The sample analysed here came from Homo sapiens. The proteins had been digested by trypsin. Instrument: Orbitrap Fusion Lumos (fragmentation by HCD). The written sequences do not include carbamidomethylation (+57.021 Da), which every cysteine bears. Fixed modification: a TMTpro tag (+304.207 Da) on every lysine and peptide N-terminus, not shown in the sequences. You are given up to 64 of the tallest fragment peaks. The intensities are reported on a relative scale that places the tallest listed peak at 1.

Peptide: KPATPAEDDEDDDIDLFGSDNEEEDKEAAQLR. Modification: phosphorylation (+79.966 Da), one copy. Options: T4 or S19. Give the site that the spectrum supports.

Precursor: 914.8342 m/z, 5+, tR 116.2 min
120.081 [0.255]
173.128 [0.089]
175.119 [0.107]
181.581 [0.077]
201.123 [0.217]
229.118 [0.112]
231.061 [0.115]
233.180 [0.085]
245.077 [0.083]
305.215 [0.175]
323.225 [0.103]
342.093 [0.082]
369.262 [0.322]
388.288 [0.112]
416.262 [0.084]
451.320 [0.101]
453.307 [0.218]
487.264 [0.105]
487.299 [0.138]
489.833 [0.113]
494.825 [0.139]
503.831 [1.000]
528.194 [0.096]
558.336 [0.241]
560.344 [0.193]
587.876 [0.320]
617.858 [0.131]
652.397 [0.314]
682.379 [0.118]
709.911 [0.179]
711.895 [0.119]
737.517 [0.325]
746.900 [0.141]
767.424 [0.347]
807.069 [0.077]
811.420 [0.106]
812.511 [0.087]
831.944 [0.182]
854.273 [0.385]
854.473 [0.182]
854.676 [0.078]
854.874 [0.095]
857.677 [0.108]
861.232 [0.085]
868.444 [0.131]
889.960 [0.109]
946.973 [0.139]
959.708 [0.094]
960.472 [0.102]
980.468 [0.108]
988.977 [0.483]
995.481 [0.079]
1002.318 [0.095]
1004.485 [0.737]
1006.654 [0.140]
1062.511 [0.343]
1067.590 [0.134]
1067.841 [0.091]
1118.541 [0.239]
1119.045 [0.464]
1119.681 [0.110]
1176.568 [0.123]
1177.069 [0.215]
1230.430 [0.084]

S19 is the modified position, so the peptide reads KPATPAEDDEDDDIDLFGS[Phospho]DNEEEDKEAAQLR. The fragment evidence, b4²⁺ at 503.831, b9²⁺ at 767.424 and b13²⁺ at 1004.485, agrees with S19 but not with T4.

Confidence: 99%
Peak assignments:
120.081  immonium F
175.119  y1
201.123  internal DI-CO
229.118  internal DI
231.061  internal DD
245.077  internal ED
305.215  cleaved tag
369.262  b1²⁺
416.262  y3
453.307  b3²⁺
487.299  y4
494.825  b4-H2O²⁺
503.831  b4²⁺
528.194  internal PAEDD
558.336  y5
560.344  y7²⁺
587.876  b6²⁺
617.858  y8²⁺
652.397  b7²⁺
682.379  y9²⁺
709.911  b8²⁺
737.517  b1
746.900  y10²⁺
767.424  b9²⁺
811.420  y11²⁺
831.944  b10²⁺
868.444  y12²⁺
946.973  b12²⁺
960.472  y14-H3PO4²⁺
988.977  y15-H3PO4²⁺
995.481  b13-H2O²⁺
1004.485  b13²⁺
1006.654  b4
1062.511  y16-H3PO4²⁺
1118.541  b15²⁺
1119.045  y17-H3PO4²⁺
1119.681  y7
1176.568  y18-H3PO4²⁺
1177.069  y18-H3PO4²⁺+i